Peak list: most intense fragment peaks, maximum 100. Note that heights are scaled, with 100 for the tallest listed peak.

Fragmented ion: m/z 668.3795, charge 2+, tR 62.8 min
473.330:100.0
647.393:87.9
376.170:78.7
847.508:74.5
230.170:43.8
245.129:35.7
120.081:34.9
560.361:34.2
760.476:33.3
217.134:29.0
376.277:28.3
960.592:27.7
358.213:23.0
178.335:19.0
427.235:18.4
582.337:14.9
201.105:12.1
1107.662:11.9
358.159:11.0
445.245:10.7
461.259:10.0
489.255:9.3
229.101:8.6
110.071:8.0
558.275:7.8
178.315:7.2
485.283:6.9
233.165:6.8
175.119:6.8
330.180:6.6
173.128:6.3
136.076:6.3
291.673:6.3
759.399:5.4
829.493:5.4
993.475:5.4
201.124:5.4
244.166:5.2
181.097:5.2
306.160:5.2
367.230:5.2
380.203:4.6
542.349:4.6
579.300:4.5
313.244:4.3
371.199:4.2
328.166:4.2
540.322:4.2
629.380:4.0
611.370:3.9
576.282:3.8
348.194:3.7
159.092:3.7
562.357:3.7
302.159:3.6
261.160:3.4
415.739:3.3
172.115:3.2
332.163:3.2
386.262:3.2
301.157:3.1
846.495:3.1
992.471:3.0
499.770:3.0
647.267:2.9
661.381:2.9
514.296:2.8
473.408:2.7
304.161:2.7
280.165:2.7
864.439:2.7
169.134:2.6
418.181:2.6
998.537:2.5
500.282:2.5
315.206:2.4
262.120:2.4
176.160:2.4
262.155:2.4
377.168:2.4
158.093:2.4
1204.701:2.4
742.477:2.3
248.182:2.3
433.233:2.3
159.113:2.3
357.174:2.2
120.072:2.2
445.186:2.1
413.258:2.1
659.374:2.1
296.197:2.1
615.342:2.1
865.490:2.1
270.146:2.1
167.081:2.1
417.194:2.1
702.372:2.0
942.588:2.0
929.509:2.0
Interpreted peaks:
- y1 +K[TMT6plex], 376.28
- y2 +P, 473.33
- y3 +S, 560.36
- y4 +S, 647.39
- y5 +I, 760.48
- y6 +S, 847.51
- y7 +L, 960.59
- y8 +F, 1107.66
- b2 +MP, 229.10
- b3 +F, 376.17
- b4 +L, 489.26
- b5 +S, 576.28
- y3-H2O, 542.35
- y4-H2O, 629.38
- y6-H2O, 829.49
- y7-H2O, 942.59
- b3-H2O, 358.16
- b5-H2O, 558.28
- a2, 201.11
- a4, 461.26
- precursor-H2O^2+, 659.37
- internal-LS-CO, 173.13
- internal-LS, 201.12
- internal-PF-CO, 217.13
- internal-FL-CO, 233.17
- internal-PF, 245.13
- internal-FL, 261.16
- internal-FLS-H2O, 330.18
- internal-FLS, 348.19
- internal-PFL, 358.21
- internal-PFLS, 445.25
- Imm-F, 120.08
- cleaved tag, 230.17
Putative IDs: {"MPFLSISSPK[TMT6plex]": "almost certain"}
Modified residues: a TMT 6/10/11-plex tag on K10; Calculated monoisotopic mass: 1334.7471 Da; Share of listed intensity explained: 74%; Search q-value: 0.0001

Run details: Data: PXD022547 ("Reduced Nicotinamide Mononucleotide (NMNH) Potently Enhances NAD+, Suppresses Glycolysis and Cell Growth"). This one is from Homo sapiens. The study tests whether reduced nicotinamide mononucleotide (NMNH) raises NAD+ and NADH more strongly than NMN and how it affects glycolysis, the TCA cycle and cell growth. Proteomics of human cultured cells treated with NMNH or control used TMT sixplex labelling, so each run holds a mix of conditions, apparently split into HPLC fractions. The sample: material: cultured cells. The enzyme used for digestion was trypsin. Peptides were fragmented with HCD and the spectra were recorded on Orbitrap Fusion Lumos.